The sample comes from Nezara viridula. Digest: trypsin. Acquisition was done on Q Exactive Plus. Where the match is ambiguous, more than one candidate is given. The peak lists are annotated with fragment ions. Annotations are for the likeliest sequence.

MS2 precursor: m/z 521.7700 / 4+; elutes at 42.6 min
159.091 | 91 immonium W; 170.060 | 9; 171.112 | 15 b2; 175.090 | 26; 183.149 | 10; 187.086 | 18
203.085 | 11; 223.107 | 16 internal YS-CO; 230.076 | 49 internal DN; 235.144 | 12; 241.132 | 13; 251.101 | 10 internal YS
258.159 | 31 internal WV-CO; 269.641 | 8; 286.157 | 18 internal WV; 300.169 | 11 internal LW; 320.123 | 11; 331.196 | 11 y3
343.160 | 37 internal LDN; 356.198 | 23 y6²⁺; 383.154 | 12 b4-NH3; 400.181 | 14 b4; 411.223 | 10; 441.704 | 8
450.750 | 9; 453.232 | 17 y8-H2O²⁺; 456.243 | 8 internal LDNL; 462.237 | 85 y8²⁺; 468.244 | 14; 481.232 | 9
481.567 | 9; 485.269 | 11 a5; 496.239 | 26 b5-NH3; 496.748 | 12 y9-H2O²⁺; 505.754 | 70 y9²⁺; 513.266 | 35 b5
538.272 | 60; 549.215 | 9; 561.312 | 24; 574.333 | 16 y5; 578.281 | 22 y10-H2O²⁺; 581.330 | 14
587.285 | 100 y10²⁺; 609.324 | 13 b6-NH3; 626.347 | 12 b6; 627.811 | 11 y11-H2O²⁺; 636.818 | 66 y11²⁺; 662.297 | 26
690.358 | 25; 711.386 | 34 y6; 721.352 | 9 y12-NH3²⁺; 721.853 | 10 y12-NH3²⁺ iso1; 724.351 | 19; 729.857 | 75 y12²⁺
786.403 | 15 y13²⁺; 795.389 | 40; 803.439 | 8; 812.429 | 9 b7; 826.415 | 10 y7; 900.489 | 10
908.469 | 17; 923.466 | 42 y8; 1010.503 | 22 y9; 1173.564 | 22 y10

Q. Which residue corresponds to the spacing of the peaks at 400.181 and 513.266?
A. The separation is 113.085, consistent with leucine or isoleucine (L/I) at residue mass 113.084.

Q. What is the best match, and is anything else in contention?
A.
1. GLDNLLWVYSPDHSRPSK, probability 99%
Probably co-isolated: MANGFMLAWPHER [z=3] - b2 203.085, y4 538.272, y5 724.351, y6 795.389, y7 908.469